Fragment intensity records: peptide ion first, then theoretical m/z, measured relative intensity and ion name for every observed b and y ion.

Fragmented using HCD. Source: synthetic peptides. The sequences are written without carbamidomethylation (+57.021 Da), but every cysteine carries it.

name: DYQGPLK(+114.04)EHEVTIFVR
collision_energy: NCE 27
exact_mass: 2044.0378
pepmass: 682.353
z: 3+
mz: [175.119, 279.098, 407.156, 421.256, 464.178, 500.782, 534.340, 565.304, 635.388, 686.373, 734.456, 791.441, 819.952, 863.499, 883.981, 1000.557, 1129.600]
intensity: [50, 90, 60, 50, 50, 20, 30, 50, 60, 100, 30, 340, 999, 40, 80, 40, 30]
ion: ["y1", "b2", "b3", "y3", "b4", "y8++", "y4", "y9++", "y5", "y10++", "y6", "y12++", "y13++", "y7", "y14++", "y8", "y9"]

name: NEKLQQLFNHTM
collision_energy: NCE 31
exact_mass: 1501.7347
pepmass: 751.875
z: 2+
mz: [150.058, 244.093, 251.106, 372.188, 388.165, 427.740, 485.272, 501.274, 502.208, 613.330, 626.825, 630.332, 649.276, 677.349, 694.853, 741.389, 762.360, 854.473, 890.419, 1018.477, 1115.584, 1131.562, 1252.643, 1259.656]
intensity: [70, 649, 280, 430, 589, 30, 999, 30, 470, 689, 529, 699, 490, 609, 180, 270, 490, 240, 290, 450, 300, 709, 70, 170]
ion: ["y1", "b2", "y2", "b3", "y3", "b7++", "b4", "b8++", "y4", "b5", "b10++", "y10++", "y5", "b11++", "y11++", "b6", "y6", "b7", "y7", "y8", "b9", "y9", "b10", "y10"]

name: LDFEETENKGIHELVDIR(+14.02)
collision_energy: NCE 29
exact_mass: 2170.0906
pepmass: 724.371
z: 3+
mz: [189.135, 229.118, 302.219, 376.187, 417.246, 448.253, 505.229, 516.314, 533.306, 597.354, 629.398, 634.272, 654.375, 707.336, 718.896, 758.441, 769.420, 771.857, 828.399, 833.942, 895.500, 898.463, 935.447, 971.997, 1029.510, 1065.605, 1163.521, 1276.606]
intensity: [60, 250, 999, 90, 50, 160, 70, 70, 60, 40, 130, 10, 120, 70, 110, 150, 380, 100, 60, 420, 120, 380, 340, 250, 150, 90, 10, 50]
ion: ["y1", "b2", "y2", "b3", "y3", "y7++", "b4", "y4", "y9++", "y10++", "y5", "b5", "y11++", "b12++", "y12++", "y6", "y13++", "b13++", "b14++", "y14++", "y7", "y15++", "b16++", "y16++", "y17++", "y9", "b10", "b11"]

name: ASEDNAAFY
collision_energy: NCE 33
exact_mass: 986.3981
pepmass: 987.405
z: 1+
mz: [159.076, 288.119, 329.150, 403.146, 517.189, 588.226, 659.263]
intensity: [226, 83, 333, 369, 868, 999, 345]
ion: ["b2", "b3", "y2", "b4", "b5", "b6", "b7"]

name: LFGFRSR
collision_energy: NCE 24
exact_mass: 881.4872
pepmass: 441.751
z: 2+
mz: [175.119, 261.160, 262.151, 311.675, 318.181, 385.209, 418.252, 565.320, 621.351, 622.342, 708.383, 769.410]
intensity: [489, 723, 213, 425, 106, 999, 85, 64, 128, 999, 276, 255]
ion: ["y1", "b2", "y2", "y5++", "b3", "y6++", "y3", "y4", "b5", "y5", "b6", "y6"]

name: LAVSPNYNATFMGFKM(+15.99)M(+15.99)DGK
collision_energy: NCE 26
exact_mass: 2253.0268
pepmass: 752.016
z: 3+
mz: [185.128, 204.134, 284.197, 371.229, 662.790, 755.330, 836.862, 893.883, 942.410, 945.417, 985.926, 1035.460, 1070.979, 1076.457]
intensity: [579, 80, 220, 180, 20, 70, 80, 60, 999, 70, 809, 350, 80, 50]
ion: ["b2", "y2", "b3", "b4", "y11++", "y13++", "y14++", "y15++", "y16++", "y8", "y17++", "y18++", "y19++", "y9"]

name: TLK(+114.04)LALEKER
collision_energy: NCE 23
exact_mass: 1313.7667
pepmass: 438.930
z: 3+
mz: [175.119, 215.139, 281.153, 304.162, 337.695, 373.214, 429.756, 432.257, 457.277, 550.825, 561.299, 607.367, 641.398, 674.383, 745.420]
intensity: [10, 110, 10, 20, 40, 40, 140, 50, 40, 999, 70, 140, 30, 40, 40]
ion: ["y1", "b2", "y4++", "y2", "y5++", "y6++", "y7++", "y3", "b3", "y8++", "y4", "y9++", "b5", "y5", "y6"]

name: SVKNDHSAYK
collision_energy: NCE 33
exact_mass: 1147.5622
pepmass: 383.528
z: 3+
mz: [147.113, 187.108, 303.156, 310.176, 315.203, 341.169, 360.669, 381.213, 384.685, 417.691, 468.245, 481.738, 544.273, 605.304, 681.331, 720.331, 834.374, 962.469]
intensity: [999, 380, 90, 619, 70, 210, 40, 220, 250, 150, 689, 460, 110, 310, 30, 210, 509, 40]
ion: ["y1", "b2", "y5++", "y2", "b3", "b6++", "y6++", "y3", "b7++", "y7++", "y4", "y8++", "b5", "y5", "b6", "y6", "y7", "y8"]

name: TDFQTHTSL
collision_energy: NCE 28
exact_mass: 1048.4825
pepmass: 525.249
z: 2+
mz: [110.071, 132.102, 217.082, 219.134, 320.182, 364.150, 416.185, 417.211, 457.241, 459.701, 492.209, 558.288, 593.257, 686.347, 730.315, 831.363, 833.415, 918.395, 948.442]
intensity: [30, 130, 929, 110, 50, 120, 30, 350, 190, 30, 30, 420, 10, 360, 90, 60, 999, 90, 270]
ion: ["imm(H)", "y1", "b2", "y2", "y3", "b3", "b7++", "y7++", "y4", "b8++", "b4", "y5", "b5", "y6", "b6", "b7", "y7", "b8", "y8"]

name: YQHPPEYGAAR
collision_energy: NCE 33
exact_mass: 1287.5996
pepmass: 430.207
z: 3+
mz: [159.100, 175.119, 246.156, 263.624, 269.143, 292.129, 317.193, 374.215, 376.672, 382.190, 429.188, 430.717, 499.246, 526.241, 537.278, 623.294, 666.321, 752.336, 763.373, 860.426]
intensity: [20, 220, 130, 10, 40, 70, 150, 999, 40, 220, 330, 569, 30, 60, 729, 20, 190, 160, 380, 509]
ion: ["y3++", "y1", "y2", "b4++", "y5++", "b2", "y3", "y4", "b6++", "y7++", "b3", "y8++", "y9++", "b4", "y5", "b5", "y6", "b6", "y7", "y8"]

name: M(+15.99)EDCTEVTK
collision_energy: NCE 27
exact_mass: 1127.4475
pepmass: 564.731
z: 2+
mz: [147.113, 248.160, 277.085, 347.229, 369.179, 392.112, 426.692, 476.271, 552.143, 577.319, 737.350, 782.233, 852.377, 881.302, 981.419]
intensity: [240, 539, 290, 230, 20, 150, 30, 180, 50, 210, 340, 60, 999, 70, 270]
ion: ["y1", "y2", "b2", "y3", "y6++", "b3", "y7++", "y4", "b4", "y5", "y6", "b6", "y7", "b7", "y8"]

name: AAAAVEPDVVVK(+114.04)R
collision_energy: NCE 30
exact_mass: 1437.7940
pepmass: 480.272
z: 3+
mz: [143.081, 175.119, 214.119, 258.666, 285.156, 308.200, 357.735, 384.224, 417.257, 463.775, 513.267, 516.325, 528.296, 577.830, 613.349, 615.394, 714.462, 725.346, 824.415, 829.489, 926.542, 1055.584, 1154.653]
intensity: [549, 110, 350, 30, 180, 60, 30, 110, 270, 799, 160, 819, 40, 20, 20, 759, 270, 80, 50, 200, 999, 130, 20]
ion: ["b2", "y1", "b3", "y3++", "b4", "y4++", "y5++", "b5", "y2", "y7++", "b6", "y3", "y8++", "y9++", "y10++", "y4", "y5", "b8", "b9", "y6", "y7", "y8", "y9"]